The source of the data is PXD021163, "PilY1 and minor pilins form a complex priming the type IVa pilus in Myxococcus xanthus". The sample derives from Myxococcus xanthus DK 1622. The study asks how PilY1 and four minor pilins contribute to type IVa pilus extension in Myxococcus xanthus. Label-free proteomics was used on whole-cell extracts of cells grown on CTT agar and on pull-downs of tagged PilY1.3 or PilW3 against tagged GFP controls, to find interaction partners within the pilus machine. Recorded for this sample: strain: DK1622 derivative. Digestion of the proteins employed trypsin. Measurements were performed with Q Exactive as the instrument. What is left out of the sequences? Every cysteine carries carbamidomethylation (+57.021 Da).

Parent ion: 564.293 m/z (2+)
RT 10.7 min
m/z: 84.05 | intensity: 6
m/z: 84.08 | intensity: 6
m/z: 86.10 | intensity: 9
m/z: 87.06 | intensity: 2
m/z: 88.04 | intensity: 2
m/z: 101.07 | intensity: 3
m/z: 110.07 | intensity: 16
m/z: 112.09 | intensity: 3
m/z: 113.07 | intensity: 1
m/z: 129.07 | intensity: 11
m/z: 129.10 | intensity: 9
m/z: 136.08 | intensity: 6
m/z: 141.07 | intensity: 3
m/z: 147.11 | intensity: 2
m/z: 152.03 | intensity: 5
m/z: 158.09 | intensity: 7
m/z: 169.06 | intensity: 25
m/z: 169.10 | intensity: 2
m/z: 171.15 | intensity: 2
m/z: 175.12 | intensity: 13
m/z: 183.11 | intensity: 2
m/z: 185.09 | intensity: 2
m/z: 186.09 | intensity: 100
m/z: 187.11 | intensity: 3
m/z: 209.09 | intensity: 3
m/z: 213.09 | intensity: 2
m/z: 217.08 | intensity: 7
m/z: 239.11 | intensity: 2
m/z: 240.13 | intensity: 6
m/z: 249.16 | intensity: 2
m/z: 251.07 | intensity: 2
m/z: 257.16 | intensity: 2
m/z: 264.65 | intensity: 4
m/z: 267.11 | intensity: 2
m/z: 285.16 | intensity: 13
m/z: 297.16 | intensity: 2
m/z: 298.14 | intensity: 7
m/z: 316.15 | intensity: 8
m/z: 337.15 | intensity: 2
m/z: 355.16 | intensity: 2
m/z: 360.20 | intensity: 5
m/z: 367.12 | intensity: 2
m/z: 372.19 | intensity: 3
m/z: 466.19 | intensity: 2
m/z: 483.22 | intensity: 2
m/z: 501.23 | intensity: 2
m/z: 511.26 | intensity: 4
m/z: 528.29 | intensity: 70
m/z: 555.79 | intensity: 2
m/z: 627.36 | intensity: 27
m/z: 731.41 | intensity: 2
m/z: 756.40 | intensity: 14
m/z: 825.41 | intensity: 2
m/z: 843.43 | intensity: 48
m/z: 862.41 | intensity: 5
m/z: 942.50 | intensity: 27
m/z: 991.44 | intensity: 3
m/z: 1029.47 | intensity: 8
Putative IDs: {"GQVSEVPAGAGR": "confident"}
Modifications: none
Calculated monoisotopic mass: 1126.5731 Da
Explained intensity: 79%
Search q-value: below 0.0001
Protein: Lipoprotein (MXAN_5986, Q1CZQ2)
Protein's organism: Myxococcus xanthus
Neutral mass: 1126.571 Da
Order not fixed by the main ion series: G1-Q2, P7-A8, A10-G11
Peak labels:
m/z 175.12: y1
m/z 360.20: y4
m/z 528.29: y6
m/z 264.65: y6(2+)
m/z 627.36: y7
m/z 756.40: y8
m/z 843.43: y9
m/z 942.50: y10
m/z 186.09: b2
m/z 285.16: b3
m/z 372.19: b4
m/z 501.23: b5
m/z 825.41: b9
m/z 511.26: y6-NH3
m/z 169.06: b2-NH3
m/z 355.16: b4-NH3
m/z 483.22: b5-H2O
m/z 158.09: a2
m/z 257.16: a3
m/z 129.07: int(AG)
m/z 169.10: int(PA)
m/z 187.11: int(VS)
m/z 217.08: int(SE)
m/z 297.16: int(PAGA)
m/z 298.14: int(VSE-H2O)
m/z 316.15: int(VSE)
m/z 84.05: Imm-E-H2O
m/z 101.07: Imm-Q
m/z 112.09: Imm-R-NH3